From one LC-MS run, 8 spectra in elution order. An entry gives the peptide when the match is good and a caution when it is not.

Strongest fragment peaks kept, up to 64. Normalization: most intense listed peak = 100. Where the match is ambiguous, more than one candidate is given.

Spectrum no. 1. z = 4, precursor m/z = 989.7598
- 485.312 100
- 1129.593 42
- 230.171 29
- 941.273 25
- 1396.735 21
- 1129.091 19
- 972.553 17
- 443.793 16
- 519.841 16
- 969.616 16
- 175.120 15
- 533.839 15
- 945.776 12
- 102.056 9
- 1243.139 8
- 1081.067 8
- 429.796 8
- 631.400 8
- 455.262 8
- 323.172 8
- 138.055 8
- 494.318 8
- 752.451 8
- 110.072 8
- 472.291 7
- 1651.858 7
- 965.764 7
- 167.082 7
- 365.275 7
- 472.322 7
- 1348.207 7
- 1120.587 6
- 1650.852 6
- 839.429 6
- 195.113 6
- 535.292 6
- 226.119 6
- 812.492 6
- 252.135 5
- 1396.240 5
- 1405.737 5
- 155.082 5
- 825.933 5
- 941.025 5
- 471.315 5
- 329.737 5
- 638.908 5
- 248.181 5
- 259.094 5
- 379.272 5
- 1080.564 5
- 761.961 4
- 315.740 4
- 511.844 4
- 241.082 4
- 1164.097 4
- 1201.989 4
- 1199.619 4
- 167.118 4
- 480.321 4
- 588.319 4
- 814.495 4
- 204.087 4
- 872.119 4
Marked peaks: 175.12 is y(1) +R, 472.29 is y(4) +PSL, 972.55 is y(9), 1650.85 is y(17), 825.93 is y(17)++, 1080.56 is y(21)++, 1129.09 is y(22)++ +P, 329.74 is b(2)++ +[+229.1629]-AK[+229.1629], 379.27 is b(3)++ +V, 443.79 is b(4)++ +E, 455.26 is y(4)-NH3, 535.29 is y(10)-H2O++, 1120.59 is y(22)-NH3++, 1396.24 is y(28)-H3PO4++, 969.62 is b(5)-H3PO4, 485.31 is b(5)-H3PO4++, 533.84 is b(6)-H3PO4++, 638.91 is b(8)-H3PO4++, 155.08 is int(PG), 167.12 is int(PP-CO), 195.11 is int(PP), 226.12 is int(PQ), 252.14 is int(PPG), 323.17 is int(PPQ), 102.06 is Imm-E, 230.17 is whole tag, 1081.07 is y(21)++ isotope, 1129.59 is y(22)++ isotope, 1651.86 is y(17) isotope
Top candidate: [+229.1629]-AK[+229.1629]VET[+79.9663]PPLSAS[+79.9663]PPQQRPPGPGTGDSAQTLPSLR [0.75]; else [+229.1629]-AK[+229.1629]VET[+79.9663]PPLS[+79.9663]ASPPQQRPPGPGTGDSAQTLPSLR [0.15]
Organism: Mus musculus

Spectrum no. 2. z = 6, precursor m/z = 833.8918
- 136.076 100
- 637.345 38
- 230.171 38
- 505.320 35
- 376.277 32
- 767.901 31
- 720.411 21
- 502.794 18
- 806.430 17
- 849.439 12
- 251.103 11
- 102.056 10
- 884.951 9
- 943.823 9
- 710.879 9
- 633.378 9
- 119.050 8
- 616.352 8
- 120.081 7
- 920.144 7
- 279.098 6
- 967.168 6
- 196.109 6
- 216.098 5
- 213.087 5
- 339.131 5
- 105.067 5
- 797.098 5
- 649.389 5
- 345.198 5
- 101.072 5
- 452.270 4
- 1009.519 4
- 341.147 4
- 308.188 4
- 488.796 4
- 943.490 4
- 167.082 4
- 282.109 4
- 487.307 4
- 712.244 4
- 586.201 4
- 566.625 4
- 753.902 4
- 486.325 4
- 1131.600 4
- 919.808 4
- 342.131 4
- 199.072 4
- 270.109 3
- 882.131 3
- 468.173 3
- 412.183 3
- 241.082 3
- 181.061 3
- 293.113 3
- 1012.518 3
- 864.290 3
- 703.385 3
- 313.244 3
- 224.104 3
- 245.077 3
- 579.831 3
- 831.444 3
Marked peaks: 376.28 is y(1) +K[+229.1629], 505.32 is y(2) +E, 633.38 is y(3) +Q, 720.41 is y(4) +S, 1012.52 is y(6) +YE, 345.20 is b(1) +[+229.1629]-D, 452.27 is b(5)++, 502.79 is b(6)++ +T, 579.83 is b(8)++ +PG, 637.35 is b(9)++ +D, 710.88 is b(10)++ +F, 767.90 is b(11)++ +N, 884.95 is b(13)++ +YA, 806.43 is b(16)+++ +YQK[+229.1629], 919.81 is b(19)+++ +PEN, 943.49 is b(20)+++ +A, 967.17 is b(21)+++ +A, 487.31 is y(2)-H2O, 616.35 is y(3)-NH3, 308.19 is y(3)-H2O++, 703.39 is y(4)-NH3, 831.44 is y(5)-H2O, 213.09 is int(PD), 216.10 is int(SQ), 245.08 is int(DE), 251.10 is int(DY-CO), 270.11 is int(PGD), 279.10 is int(DY), 293.11 is int(YE), 341.15 is int(PEN), 342.13 is int(PDE), 412.18 is int(PENA), 486.33 is int(QK[+229.1629]), 586.20 is int(PDEED), 649.39 is int(YQK[+229.1629]), 101.07 is Imm-Q, 102.06 is Imm-E, 120.08 is Imm-F, 136.08 is Imm-Y, 230.17 is whole tag, 920.14 is b(19)+++ isotope, 943.82 is b(20)+++ isotope
Top candidate: [+229.1629]-DSGGK[+229.1629]TPGDFNYAYQK[+229.1629]PENAAGS[+79.9663]PDEEDYDYESQEK[+229.1629] [0.60]; else [+229.1629]-DSGGK[+229.1629]TPGDFNYAYQK[+229.1629]PENAAGSPDEEDY[+79.9663]DYESQEK[+229.1629] [0.20]; else [+229.1629]-DSGGK[+229.1629]TPGDFNYAY[+79.9663]QK[+229.1629]PENAAGSPDEEDYDYESQEK[+229.1629] [0.20]
Organism: Mus musculus

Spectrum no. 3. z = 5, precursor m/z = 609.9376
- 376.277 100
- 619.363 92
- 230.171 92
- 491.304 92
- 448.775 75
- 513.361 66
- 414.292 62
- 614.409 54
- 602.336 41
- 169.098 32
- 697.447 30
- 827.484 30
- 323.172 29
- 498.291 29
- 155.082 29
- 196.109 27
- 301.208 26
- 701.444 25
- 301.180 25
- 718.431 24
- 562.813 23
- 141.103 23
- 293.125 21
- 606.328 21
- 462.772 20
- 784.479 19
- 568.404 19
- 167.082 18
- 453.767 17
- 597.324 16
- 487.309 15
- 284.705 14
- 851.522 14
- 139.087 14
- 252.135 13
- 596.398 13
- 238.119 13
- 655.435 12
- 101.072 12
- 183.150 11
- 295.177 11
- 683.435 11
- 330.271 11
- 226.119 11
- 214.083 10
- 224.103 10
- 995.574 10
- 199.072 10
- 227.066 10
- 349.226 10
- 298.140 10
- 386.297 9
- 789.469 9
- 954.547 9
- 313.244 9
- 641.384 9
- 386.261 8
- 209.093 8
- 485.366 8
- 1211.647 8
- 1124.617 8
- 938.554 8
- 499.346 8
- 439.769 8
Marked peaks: 376.28 is y(1) +K[+229.1629], 491.30 is y(2) +D, 619.36 is y(3) +Q, 718.43 is y(4) +V, 789.47 is y(5) +A, 301.21 is b(1) +[+229.1629]-A, 414.29 is b(2) +L, 513.36 is b(3) +V, 614.41 is b(4) +T, 701.44 is b(5) +S, 602.34 is y(3)-NH3, 301.18 is y(3)-H2O++, 596.40 is b(4)-H2O, 683.44 is b(5)-H2O, 827.48 is b(7)-H3PO4, 995.57 is b(9)-H3PO4, 1124.62 is b(10)-H3PO4, 1211.65 is b(11)-H3PO4, 954.55 is b(15)-H3PO4++, 386.30 is a(2), 485.37 is a(3), 141.10 is int(PA-CO), 155.08 is int(PG), 169.10 is int(PA), 226.12 is int(GPA), 252.14 is int(PGP), 298.14 is int(PAE), 323.17 is int(PGPA), 487.31 is int(K[+229.1629]E), 568.40 is int(PLK[+229.1629]), 641.38 is int(K[+229.1629]EPG), 655.44 is int(SPLK[+229.1629]), 697.45 is int(PLK[+229.1629]E), 851.52 is int(PLK[+229.1629]EPG), 101.07 is Imm-Q, 230.17 is whole tag
Top candidate: [+229.1629]-ALVTSGS[+79.9663]PAESPLK[+229.1629]EPGPAVQDK[+229.1629] [0.98]
PTMs: a TMT 6/10/11-plex tag on the N-terminus, phosphorylation on S7, a TMT 6/10/11-plex tag on K14 and a TMT 6/10/11-plex tag on K23; Formula: C123[13C]12H225N29[15N]3O44P; Organism: Mus musculus; Stretches of unproven order: G6-P18

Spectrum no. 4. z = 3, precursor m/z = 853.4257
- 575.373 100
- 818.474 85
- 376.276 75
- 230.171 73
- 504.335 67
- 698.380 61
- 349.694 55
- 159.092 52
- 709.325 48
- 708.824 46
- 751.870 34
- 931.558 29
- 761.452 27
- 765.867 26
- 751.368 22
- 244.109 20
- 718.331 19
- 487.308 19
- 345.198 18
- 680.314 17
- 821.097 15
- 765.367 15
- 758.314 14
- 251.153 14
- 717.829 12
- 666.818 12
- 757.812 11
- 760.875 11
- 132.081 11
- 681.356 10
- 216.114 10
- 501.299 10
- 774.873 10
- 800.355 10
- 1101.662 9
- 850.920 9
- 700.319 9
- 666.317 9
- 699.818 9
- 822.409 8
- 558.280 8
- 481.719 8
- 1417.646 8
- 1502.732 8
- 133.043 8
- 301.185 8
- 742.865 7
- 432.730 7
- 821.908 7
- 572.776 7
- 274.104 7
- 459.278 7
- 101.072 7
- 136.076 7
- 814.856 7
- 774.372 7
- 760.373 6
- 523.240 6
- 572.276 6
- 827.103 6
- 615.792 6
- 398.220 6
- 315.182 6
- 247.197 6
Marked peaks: 376.28 is y(1) +K[+229.1629], 504.34 is y(2) +Q, 575.37 is y(3) +A, 761.45 is y(4) +W, 818.47 is y(5) +G, 931.56 is y(6) +L, 1101.66 is y(8) +GL, 345.20 is b(1) +[+229.1629]-D, 501.30 is b(2) +R, 251.15 is b(2)++, 315.18 is b(3)++ +Q, 757.81 is b(11)++, 487.31 is y(2)-NH3, 698.38 is b(4)-H3PO4, 349.69 is b(4)-H3PO4++, 398.22 is b(5)-H3PO4++, 481.72 is b(6)-H2O++, 572.28 is b(8)-H3PO4++, 615.79 is b(9)-H3PO4++, 680.31 is b(10)-H3PO4++, 708.82 is b(11)-H3PO4++, 765.37 is b(12)-H3PO4++, 821.91 is b(13)-H3PO4++, 216.11 is int(GW-CO), 244.11 is int(GW), 274.10 is int(SEG), 101.07 is Imm-Q, 133.04 is Imm-C(cam), 159.09 is Imm-W, 230.17 is whole tag, 572.78 is b(8)-H3PO4++ isotope, 709.33 is b(11)-H3PO4++ isotope, 758.31 is b(11)++ isotope, 765.87 is b(12)-H3PO4++ isotope, 822.41 is b(13)-H3PO4++ isotope
Top candidate: [+229.1629]-DRQS[+79.9663]PSTC[+57.0215]SEGLLGWAQK[+229.1629] [0.99]
PTMs: a TMT 6/10/11-plex tag on the N-terminus, phosphorylation on S4, carbamidomethylation on C8 and a TMT 6/10/11-plex tag on K18; Formula: C100[13C]8H175N28[15N]2O37PS; Organism: Mus musculus; Stretches of unproven order: S4-E10

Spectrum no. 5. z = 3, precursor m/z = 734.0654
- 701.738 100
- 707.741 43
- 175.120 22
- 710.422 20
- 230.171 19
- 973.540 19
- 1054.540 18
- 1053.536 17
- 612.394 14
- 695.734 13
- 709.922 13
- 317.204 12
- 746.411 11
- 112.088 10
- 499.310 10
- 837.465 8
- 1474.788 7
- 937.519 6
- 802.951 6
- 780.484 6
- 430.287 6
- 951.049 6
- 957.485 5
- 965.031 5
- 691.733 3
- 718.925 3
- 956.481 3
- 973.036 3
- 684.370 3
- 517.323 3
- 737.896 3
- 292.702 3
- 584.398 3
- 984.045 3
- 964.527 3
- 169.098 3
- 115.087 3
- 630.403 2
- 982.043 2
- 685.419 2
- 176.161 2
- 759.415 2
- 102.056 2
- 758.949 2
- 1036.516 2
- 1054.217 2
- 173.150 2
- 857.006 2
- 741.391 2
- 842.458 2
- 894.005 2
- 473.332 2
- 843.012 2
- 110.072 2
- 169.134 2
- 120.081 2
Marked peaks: 175.12 is y(1) +R, 684.37 is y(6), 741.39 is y(7) +G, 956.48 is y(10) +SGA, 1053.54 is y(11) +P, 317.20 is b(1) +[+229.1629]-S, 430.29 is b(2) +L, 1036.52 is y(11)-NH3, 499.31 is b(3)-H3PO4, 612.39 is b(4)-H3PO4, 780.48 is b(6)-H3PO4, 973.54 is b(7)-H2O, 709.92 is b(13)-H3PO4++, 102.06 is Imm-E, 112.09 is Imm-R-NH3, 230.17 is whole tag, 710.42 is b(13)-H3PO4++ isotope, 1054.54 is y(11) isotope
Top candidate: [+229.1629]-SLS[+79.9663]LPALRPSGAGPPVSER [0.99]
PTMs: a TMT 6/10/11-plex tag on the N-terminus and phosphorylation on S3; Formula: C90[13C]4H160N26[15N]O31P; Organism: Mus musculus; Stretches of unproven order: S3-R8, S10-A12, P14-E18

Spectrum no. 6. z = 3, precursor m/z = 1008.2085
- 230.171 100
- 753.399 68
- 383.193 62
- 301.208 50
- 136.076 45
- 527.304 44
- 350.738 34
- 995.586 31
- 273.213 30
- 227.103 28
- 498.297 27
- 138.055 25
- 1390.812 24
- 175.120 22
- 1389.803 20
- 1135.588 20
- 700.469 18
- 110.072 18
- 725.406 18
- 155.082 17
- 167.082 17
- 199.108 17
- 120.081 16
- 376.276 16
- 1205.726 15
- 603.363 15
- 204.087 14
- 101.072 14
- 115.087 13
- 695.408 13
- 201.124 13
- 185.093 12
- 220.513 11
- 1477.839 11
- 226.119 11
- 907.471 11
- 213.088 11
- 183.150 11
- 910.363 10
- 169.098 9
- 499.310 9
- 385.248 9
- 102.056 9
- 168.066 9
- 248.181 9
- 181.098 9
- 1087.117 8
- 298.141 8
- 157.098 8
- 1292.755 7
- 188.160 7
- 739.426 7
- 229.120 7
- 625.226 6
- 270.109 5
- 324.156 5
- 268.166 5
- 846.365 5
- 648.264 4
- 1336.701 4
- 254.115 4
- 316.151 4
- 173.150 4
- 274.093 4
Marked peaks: 175.12 is y(1) +R, 700.47 is y(4) +PK[+229.1629]A, 350.74 is y(4)++, 301.21 is b(1) +[+229.1629]-A, 527.30 is b(3) +PE, 753.40 is b(5) +PE, 907.47 is b(7) +PG, 1135.59 is b(9) +LD, 385.25 is y(5)-H3PO4++, 995.59 is y(7)-H3PO4, 498.30 is y(7)-H3PO4++, 1205.73 is y(9)-H3PO4, 603.36 is y(9)-H3PO4++, 1292.76 is y(10)-H3PO4, 1389.80 is y(11)-H3PO4, 695.41 is y(11)-H3PO4++, 273.21 is a(1), 499.31 is a(3), 725.41 is a(5), 268.17 is int(PGL), 298.14 is int(DLS-H2O), 316.15 is int(DLS), 324.16 is int(PEP), 383.19 is int(PGLD), 102.06 is Imm-E, 230.17 is whole tag, 1390.81 is y(11)-H3PO4 isotope
Top candidate: [+229.1629]-APEPEPGLDLSLSPSPLPES[+79.9663]PK[+229.1629]AR [0.99]
PTMs: a TMT 6/10/11-plex tag on the N-terminus, phosphorylation on S20 and a TMT 6/10/11-plex tag on K22; Formula: C126[13C]8H219N30[15N]2O44P; Organism: Mus musculus; Stretches of unproven order: P2-E3, P4-E5, P6-G7, L8-D9, L10-S20, P21-A23

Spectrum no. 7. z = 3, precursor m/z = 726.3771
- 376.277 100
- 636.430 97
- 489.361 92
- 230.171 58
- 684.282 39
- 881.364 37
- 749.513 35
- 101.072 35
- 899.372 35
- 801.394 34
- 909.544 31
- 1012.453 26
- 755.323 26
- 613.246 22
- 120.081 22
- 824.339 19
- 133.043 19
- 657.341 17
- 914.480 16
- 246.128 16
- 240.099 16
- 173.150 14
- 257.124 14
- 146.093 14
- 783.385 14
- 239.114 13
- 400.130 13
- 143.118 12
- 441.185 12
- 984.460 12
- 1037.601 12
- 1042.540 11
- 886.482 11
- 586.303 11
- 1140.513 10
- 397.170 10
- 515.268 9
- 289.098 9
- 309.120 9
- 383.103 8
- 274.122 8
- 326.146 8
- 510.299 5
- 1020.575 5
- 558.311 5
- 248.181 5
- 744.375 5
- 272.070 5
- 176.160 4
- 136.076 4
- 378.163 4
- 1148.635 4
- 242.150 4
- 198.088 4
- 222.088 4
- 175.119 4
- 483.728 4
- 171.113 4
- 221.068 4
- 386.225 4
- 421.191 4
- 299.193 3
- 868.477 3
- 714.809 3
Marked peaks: 376.28 is y(1) +K[+229.1629], 489.36 is y(2) +L, 636.43 is y(3) +F, 749.51 is y(4) +L, 909.54 is y(5) +C[+57.0215], 1037.60 is y(6) +Q, 397.17 is b(1) +[+229.1629]-S[+79.9663], 613.25 is b(3) +SE, 684.28 is b(4) +A, 755.32 is b(5) +A, 899.37 is b(7) +SG, 1012.45 is b(8) +I, 1140.51 is b(9) +Q, 1020.58 is y(6)-NH3, 1148.64 is y(7)-NH3, 386.23 is b(2)-H3PO4, 515.27 is b(3)-H3PO4, 586.30 is b(4)-H3PO4, 657.34 is b(5)-H3PO4, 744.38 is b(6)-H3PO4, 824.34 is b(6)-H2O, 801.39 is b(7)-H3PO4, 881.36 is b(7)-H2O, 914.48 is b(8)-H3PO4, 1042.54 is b(9)-H3PO4, 984.46 is a(8), 143.12 is int(GI-CO), 171.11 is int(GI), 242.15 is int(IQ), 246.13 is int(C[+57.0215]L-CO), 257.12 is int(QQ), 274.12 is int(C[+57.0215]L), 289.10 is int(QC[+57.0215]), 421.19 is int(C[+57.0215]LF), 101.07 is Imm-Q, 120.08 is Imm-F, 133.04 is Imm-C(cam), 230.17 is whole tag
Top candidate: [+229.1629]-S[+79.9663]SEAASGIQQC[+57.0215]LFLK[+229.1629] [0.90]; else [+229.1629]-SS[+79.9663]EAASGIQQC[+57.0215]LFLK[+229.1629] [0.10]
PTMs: a TMT 6/10/11-plex tag on the N-terminus, phosphorylation on S1, carbamidomethylation on C11 and a TMT 6/10/11-plex tag on K15; Formula: C86[13C]8H156N21[15N]2O31PS; Organism: Mus musculus; Stretches of unproven order: S2-E3, S6-G7

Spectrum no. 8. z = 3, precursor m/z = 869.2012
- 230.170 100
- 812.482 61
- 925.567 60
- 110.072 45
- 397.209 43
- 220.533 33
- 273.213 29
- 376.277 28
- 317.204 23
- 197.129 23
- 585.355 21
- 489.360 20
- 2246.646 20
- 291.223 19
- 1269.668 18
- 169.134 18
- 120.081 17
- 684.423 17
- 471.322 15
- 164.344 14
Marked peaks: 376.28 is y(1) +K[+229.1629], 489.36 is y(2) +I, 585.36 is b(4), 684.42 is b(5) +V, 812.48 is b(6) +Q, 925.57 is b(7) +I, 273.21 is a(1), 397.21 is int(PVAE), 230.17 is whole tag
Top candidate: [+229.1629]-AGQVVQIPVAEIVVGDIAQIK[+229.1629] [0.90]
PTMs: a TMT 6/10/11-plex tag on the N-terminus and a TMT 6/10/11-plex tag on K21; Formula: C113[13C]8H207N27[15N]2O33; Organism: Mus musculus; Stretches of unproven order: A1-V4, P8-Q19

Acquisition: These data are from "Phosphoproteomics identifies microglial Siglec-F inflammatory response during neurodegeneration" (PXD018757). Sample source (organism): Mus musculus. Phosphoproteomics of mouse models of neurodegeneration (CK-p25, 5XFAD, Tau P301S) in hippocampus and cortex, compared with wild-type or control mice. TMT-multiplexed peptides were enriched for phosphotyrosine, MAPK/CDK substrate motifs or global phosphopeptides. Urea lysis, trypsin digestion, TMT 6/10-plex labelling, pTyr IP plus IMAC, pSer/pThr motif IP, high-pH fractionation, Fe-NTA; nanoLC-MS/MS on Q Exactive Plus/HF-X Orbitrap, HCD. The sample: method: TMT labelled, phosphopeptide enrichment, LC-MS/MS. Proteolytic enzyme: trypsin. MS/MS fragmentation: HCD.